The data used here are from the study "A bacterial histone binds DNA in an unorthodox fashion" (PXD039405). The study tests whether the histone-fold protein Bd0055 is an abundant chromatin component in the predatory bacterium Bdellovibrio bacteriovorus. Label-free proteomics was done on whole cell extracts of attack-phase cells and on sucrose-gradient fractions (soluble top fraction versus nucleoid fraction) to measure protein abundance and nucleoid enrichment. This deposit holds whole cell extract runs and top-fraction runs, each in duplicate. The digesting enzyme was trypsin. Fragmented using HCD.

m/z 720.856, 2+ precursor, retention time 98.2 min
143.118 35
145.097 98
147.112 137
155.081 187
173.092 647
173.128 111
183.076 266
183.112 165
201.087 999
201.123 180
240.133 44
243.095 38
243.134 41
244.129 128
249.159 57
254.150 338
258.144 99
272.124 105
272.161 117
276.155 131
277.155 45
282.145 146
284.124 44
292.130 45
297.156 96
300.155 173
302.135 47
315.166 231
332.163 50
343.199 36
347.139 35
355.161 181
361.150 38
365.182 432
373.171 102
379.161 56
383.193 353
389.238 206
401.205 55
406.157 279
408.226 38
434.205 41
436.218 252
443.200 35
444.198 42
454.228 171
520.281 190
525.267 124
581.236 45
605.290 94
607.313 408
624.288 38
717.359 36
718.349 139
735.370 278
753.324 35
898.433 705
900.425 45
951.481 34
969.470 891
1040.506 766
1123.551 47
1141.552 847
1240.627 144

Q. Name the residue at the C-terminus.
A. K = lysine.

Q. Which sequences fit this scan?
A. EAVTAAYQSMLEK [very strong]

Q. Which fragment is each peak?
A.
- 147.112: y1
- 173.092: a2
- 173.128: int(VT-CO)
- 183.076: b2-H2O
- 183.112: int(VT-H2O)
- 201.087: b2
- 201.123: int(VT)
- 243.134: int(LE)
- 244.129: int(TAA)
- 258.144: y2-H2O
- 272.161: a3
- 276.155: y2
- 282.145: b3-H2O
- 292.130: int(YQ)
- 300.155: b3
- 332.163: int(SML)
- 343.199: int(AVTA)
- 347.139: int(QSM)
- 361.150: int(YQS-H2O)
- 379.161: int(YQS)
- 383.193: b4-H2O
- 389.238: y3
- 401.205: b4
- 434.205: int(AAYQ)
- 454.228: b5-H2O
- 520.281: y4
- 525.267: b6-H2O
- 607.313: y5
- 717.359: y6-H2O
- 718.349: y6-NH3
- 735.370: y6
- 898.433: y7
- 969.470: y8
- 1040.506: y9
- 1123.551: y10-H2O
- 1141.552: y10
- 1240.627: y11

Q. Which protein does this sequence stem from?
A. Repressor CpxP (B9G79_14095, A0A1Z3NAX6, Bdellovibrio bacteriovorus), residues 95 to 107.